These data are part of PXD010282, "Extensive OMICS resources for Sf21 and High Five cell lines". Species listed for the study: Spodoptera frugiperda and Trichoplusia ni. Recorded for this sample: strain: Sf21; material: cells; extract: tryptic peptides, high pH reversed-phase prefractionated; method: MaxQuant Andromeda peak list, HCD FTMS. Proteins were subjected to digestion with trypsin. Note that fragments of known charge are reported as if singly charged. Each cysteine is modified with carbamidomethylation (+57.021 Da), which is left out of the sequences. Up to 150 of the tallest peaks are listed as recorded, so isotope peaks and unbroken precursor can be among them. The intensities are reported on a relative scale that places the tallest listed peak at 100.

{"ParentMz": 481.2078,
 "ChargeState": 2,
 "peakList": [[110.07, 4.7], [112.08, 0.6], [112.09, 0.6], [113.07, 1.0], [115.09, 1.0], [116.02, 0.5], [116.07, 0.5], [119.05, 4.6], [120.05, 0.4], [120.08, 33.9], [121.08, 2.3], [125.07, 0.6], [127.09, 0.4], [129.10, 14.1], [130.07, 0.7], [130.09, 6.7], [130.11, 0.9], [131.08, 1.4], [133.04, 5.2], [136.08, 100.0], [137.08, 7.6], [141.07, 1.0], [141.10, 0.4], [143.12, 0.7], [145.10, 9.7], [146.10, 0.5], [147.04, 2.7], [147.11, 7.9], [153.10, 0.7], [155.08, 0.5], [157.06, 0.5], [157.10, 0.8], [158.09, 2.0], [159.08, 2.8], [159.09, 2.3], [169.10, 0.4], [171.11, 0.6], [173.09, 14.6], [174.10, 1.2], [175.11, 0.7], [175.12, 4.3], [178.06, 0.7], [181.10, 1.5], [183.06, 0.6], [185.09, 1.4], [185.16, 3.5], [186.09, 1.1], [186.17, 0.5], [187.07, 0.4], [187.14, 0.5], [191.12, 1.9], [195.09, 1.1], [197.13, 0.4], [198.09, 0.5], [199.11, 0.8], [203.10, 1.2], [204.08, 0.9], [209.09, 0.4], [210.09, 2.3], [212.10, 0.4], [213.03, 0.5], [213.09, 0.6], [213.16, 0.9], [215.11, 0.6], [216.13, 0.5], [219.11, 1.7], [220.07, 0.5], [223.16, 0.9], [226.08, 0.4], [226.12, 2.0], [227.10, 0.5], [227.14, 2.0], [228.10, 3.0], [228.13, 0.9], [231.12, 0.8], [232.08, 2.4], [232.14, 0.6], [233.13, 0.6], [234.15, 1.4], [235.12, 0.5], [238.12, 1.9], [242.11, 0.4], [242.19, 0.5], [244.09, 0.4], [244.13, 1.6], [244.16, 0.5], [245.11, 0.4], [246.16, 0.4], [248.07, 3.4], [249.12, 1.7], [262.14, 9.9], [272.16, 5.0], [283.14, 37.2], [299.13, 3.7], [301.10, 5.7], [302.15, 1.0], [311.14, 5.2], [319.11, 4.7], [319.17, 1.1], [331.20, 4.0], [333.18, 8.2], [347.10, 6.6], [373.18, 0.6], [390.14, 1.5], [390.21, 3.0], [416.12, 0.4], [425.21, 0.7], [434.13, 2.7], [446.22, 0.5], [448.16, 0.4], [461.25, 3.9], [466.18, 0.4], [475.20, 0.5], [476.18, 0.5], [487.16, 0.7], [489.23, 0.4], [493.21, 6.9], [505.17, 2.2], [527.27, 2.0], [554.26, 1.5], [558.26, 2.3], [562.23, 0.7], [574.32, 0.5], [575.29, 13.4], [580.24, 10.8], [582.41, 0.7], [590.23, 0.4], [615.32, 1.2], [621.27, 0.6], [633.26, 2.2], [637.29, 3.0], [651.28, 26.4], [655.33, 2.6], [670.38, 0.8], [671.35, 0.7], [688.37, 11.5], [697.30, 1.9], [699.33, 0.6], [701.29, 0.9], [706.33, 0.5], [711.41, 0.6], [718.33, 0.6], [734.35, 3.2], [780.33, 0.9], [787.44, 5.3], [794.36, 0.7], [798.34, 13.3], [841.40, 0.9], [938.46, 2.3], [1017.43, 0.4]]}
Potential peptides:
1. YFASCADK: secure, 99%
PTMs: only the fixed ones
Share of listed intensity explained: 65%
Order not fixed by the main ion series: none
Peak annotations:
- imm. Y, 136.08
- a2, 283.14
- imm. F, 120.08
- y6, 651.28
- y1-H2O, 129.10
- y7, 798.34
- y5, 580.24
- y2, 262.14
- y3, 333.18
- y1, 147.11
- imm. Y isotope, 137.08
- y4, 493.21
- y1-NH3, 130.09
- internal CAD, 347.10
- internal ASC-H2O, 301.10
- imm. C(cam), 133.04
- b2, 311.14
- internal ASC, 319.11
- internal SC, 248.07
- internal AS, 159.08
- internal SCAD, 434.13
- internal CA, 232.08
- imm. F isotope, 121.08
- internal FA-CO, 191.12
- internal FA, 219.11
- y2-H2O, 244.13
- internal ASCA, 390.14
- internal AS-CO, 131.08
- internal AS-H2O, 141.07
- internal CA-CO, 204.08
- y1-H2O isotope, 130.11
- y7-H2O, 780.33
- y5-H2O, 562.23
- internal SC-CO, 220.07
- y4-H2O, 475.20
- y4-NH3, 476.18
- internal FASC, 466.18
- internal AD, 187.07
- y2-NH3, 245.11